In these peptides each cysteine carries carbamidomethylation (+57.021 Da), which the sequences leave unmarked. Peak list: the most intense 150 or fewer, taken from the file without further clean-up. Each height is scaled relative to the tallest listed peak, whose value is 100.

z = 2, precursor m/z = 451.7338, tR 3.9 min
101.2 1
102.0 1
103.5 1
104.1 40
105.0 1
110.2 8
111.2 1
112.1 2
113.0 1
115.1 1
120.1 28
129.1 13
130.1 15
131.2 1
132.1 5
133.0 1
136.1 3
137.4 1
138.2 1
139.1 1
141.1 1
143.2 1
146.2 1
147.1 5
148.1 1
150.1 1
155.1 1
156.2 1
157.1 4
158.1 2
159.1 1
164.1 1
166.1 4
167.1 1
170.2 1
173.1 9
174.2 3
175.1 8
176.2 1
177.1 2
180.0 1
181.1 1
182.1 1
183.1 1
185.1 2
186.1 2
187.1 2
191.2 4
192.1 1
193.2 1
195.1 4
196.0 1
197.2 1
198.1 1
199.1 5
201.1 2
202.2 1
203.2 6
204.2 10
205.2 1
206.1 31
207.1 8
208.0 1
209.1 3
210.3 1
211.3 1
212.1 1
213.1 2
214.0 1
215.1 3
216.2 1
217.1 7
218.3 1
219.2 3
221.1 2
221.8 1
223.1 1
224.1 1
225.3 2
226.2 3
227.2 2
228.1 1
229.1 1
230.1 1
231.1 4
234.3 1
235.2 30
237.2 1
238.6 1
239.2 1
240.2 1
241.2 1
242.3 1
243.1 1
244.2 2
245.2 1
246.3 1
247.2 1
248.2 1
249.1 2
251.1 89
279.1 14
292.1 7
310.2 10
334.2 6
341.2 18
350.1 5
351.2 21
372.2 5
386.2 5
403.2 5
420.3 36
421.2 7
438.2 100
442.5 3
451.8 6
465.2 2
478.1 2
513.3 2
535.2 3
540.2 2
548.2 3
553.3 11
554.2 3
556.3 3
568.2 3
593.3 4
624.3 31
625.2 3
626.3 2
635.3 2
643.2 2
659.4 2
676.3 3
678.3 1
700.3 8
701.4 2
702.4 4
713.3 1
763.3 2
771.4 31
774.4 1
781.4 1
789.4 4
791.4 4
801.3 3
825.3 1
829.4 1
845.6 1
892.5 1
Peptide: TTFDKYK [99%]
Elemental formula: C42H63N9O13; Calculated mass: 901.4545 Da; Mass error: -1.6 ppm; Backbone bonds with an ion: 6 of 6; Observed mass: 901.453 Da; Order not shown by the fragments: none
Matched peaks:
147.1 y1
310.2 y2
438.2 y3
553.3 y4
700.3 y5
351.2 y5^2
801.3 y6
203.2 b2
350.1 b3
465.2 b4
593.3 b5
129.1 y1-H2O
130.1 y1-NH3
292.1 y2-H2O
420.3 y3-H2O
535.2 y4-H2O
175.1 a2
120.1 Imm-F
136.1 Imm-Y
554.2 y4 iso1
701.4 y5 iso1

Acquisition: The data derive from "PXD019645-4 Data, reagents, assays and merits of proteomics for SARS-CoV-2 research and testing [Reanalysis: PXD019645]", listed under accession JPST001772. Protein digestion was performed with trypsin. The peptides were measured on Orbitrap Fusion Lumos. Fragment m/z values are accurate only to about 0.5.